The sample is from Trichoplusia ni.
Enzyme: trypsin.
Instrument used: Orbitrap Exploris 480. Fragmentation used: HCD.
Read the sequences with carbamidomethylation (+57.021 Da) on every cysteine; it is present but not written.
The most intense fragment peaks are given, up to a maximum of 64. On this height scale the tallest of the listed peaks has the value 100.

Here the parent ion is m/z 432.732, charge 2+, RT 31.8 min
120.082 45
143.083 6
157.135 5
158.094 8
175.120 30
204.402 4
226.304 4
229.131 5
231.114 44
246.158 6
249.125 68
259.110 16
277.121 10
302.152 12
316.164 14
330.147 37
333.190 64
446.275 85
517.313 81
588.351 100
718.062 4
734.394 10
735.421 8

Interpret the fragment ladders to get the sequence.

Neutral mass 863.449 Da (precursor m/z 432.732, 2+).

y ladder from the C-terminus, baseline water + proton = 19.018:
y1 175.120: +156.102 = R
y2 246.158: +71.038 = A
y3 333.190: +87.032 = S
y4 446.275: +113.085 = L/I
y5 517.313: +71.038 = A
y6 588.351: +71.038 = A
y7 735.421: +147.070 = F
Gap between the last y ion and the whole peptide (MH+): 129.04 = E

It matches EFAALSAR, which is 863.450 Da by calculation. The ladders do not distinguish L from I.

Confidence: very high
Fragment matches:
y6 588.351
y4 446.275
y5 517.313
a2 249.125
y3 333.190
imm F 120.082
b3-H2O 330.147
y1 175.120
b2-H2O 259.110
y3-NH3 316.164
b2 277.121
y7 735.421
y1-NH3 158.094
y2 246.158
int. AA 143.083
y2-NH3 229.131